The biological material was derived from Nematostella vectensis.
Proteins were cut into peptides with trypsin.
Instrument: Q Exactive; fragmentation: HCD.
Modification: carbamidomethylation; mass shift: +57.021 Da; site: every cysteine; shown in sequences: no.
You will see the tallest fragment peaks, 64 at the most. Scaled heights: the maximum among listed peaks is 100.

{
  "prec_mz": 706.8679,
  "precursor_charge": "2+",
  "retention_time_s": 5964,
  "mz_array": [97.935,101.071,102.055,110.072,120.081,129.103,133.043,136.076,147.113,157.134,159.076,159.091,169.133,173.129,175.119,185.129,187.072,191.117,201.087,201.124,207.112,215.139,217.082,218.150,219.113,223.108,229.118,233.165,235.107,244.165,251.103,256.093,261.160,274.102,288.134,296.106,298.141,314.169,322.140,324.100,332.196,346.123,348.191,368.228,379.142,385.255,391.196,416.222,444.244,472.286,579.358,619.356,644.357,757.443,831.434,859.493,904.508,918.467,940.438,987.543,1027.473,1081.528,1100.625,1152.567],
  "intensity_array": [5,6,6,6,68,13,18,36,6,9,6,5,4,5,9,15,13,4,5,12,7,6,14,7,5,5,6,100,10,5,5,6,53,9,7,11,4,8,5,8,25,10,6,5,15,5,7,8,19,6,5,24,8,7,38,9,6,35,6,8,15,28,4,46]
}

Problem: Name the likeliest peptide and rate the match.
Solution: {"FIAYSPDFSPIR": "confident, 99%"}

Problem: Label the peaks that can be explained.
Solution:
175.119 y1
385.255 y3
472.286 y4
619.356 y5
831.434 y7
416.222 y7++
918.467 y8
1081.528 y9
1152.567 y10
261.160 b2
332.196 b3
368.228 y3-NH3
233.165 a2
157.134 internal-IA-CO
185.129 internal-IA
207.112 internal-AY-CO
223.108 internal-YS-CO
235.107 internal-AY
251.103 internal-YS
322.140 internal-AYS
348.191 internal-IAY
120.081 immonium F
136.076 immonium Y

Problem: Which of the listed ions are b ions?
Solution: b2 and b3.

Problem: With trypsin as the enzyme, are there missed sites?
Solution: Count: 0.

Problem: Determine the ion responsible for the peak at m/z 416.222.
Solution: The m/z 416.222 peak is y7++, meaning the last 7 residues (PDFSPIR), charge 2+.